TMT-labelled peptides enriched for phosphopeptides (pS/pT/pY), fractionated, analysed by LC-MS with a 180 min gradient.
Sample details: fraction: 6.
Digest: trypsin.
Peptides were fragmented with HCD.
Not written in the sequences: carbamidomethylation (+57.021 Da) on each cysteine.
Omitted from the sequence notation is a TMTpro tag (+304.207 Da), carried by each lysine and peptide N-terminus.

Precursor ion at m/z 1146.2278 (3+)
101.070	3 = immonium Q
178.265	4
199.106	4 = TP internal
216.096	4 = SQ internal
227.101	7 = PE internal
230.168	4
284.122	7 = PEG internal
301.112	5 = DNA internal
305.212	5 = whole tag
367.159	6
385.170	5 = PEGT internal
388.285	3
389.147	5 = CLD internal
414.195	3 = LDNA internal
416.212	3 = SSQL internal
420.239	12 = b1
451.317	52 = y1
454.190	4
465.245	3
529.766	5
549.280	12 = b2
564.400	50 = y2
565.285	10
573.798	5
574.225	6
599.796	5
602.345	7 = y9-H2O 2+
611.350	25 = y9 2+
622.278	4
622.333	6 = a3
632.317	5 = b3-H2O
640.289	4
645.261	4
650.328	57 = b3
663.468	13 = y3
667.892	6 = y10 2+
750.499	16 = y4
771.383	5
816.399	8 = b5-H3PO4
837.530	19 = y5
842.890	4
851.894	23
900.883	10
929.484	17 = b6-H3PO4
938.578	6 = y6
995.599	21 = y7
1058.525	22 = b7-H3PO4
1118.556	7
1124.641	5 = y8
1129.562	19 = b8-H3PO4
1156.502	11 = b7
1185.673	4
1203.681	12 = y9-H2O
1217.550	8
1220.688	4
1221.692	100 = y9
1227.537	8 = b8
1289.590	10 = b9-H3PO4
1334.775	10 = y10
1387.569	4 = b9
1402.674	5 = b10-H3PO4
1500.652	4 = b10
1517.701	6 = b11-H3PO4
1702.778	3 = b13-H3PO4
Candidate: DETPS[Phospho]LEACLDNASSQLPEGTSSVLK (0.95)
Elemental formula: C129[13C]14H237N32[15N]4O56PS | Cleavages seen: 17 of 25 | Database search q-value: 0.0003 | Observed mass: 3435.662 Da